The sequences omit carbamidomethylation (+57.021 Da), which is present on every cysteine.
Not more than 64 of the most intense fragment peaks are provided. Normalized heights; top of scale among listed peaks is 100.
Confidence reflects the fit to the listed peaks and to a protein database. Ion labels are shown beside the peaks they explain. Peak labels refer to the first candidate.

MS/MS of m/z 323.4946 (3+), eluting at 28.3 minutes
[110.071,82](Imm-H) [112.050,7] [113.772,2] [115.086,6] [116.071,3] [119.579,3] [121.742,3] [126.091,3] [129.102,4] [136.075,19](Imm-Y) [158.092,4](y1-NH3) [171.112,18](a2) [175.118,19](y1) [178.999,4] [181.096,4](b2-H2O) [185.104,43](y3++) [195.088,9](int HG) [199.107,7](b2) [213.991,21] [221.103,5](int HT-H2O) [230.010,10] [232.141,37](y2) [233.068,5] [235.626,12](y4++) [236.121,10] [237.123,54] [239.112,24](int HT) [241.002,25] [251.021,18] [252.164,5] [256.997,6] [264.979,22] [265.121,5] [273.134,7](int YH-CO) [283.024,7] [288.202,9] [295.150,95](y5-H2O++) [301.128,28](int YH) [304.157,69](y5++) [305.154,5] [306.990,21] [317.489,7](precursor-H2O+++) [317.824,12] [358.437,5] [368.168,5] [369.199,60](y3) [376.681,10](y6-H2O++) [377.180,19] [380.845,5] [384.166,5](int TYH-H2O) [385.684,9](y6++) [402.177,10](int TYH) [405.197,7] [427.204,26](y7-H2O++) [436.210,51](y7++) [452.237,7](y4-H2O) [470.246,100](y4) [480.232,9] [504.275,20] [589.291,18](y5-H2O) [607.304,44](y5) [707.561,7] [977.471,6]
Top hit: PTYHTHGR, secure, 99%
PTMs: none
Error: -0.5 ppm
Protein: Mucin-1 (MUC1, P15941)
Residues: 1210-1217
Observed mass: 967.462 Da

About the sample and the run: Sample from Homo sapiens. Note that fragmentation was by HCD.